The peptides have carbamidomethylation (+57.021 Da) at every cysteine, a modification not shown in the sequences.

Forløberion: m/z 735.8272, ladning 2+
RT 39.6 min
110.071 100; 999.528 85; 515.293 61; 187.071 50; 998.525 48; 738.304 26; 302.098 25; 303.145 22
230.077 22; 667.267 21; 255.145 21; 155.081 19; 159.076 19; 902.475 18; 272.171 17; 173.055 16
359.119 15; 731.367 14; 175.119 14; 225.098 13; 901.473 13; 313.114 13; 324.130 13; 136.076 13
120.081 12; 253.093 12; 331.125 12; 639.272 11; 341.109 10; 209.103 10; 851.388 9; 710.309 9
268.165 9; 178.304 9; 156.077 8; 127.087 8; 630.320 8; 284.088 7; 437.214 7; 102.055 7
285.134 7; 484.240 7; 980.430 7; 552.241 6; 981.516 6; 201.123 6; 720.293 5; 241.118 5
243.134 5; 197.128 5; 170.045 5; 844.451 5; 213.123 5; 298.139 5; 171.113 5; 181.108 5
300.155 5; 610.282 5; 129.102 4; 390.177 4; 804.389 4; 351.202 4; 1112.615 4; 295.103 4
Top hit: DADLDHAIETSHF
Conf.: very high, 99%
Modifications: none | Monoisotopic mass: 1469.6423 Da | Mass error: -1.7 ppm | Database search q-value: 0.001 | Source protein: aldehyde dehydrogenase (NAD(+)) (O3P69_009466, A0AAW0SVM7) | Position in protein: 303-315 | Species: Scylla paramamosain | Precursor neutral mass: 1469.640 Da
Identified fragments:
| m/z | ion |
|---|---|
| 110.071 | immonium H |
| 187.071 | b2 |
| 738.304 | b7 |
| 302.098 | b3 |
| 303.145 | y2 |
| 667.267 | b6 |
| 159.076 | a2 |
| 324.130 | int DHA |
| 120.081 | immonium F |
| 639.272 | a6 |
| 851.388 | b8 |
| 710.309 | a7 |
| 284.088 | b3-H2O |
| 437.214 | int LDHA |
| 102.055 | immonium E |
| 285.134 | y2-H2O |
| 980.430 | b9 |
| 720.293 | b7-H2O |
| 300.155 | int ADL |
| 390.177 | y3 |
| 804.389 | y7 |

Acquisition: The analysed material came from Scylla paramamosain. Proteins were proteolysed with trypsin. Acquired on Orbitrap Fusion Lumos with HCD.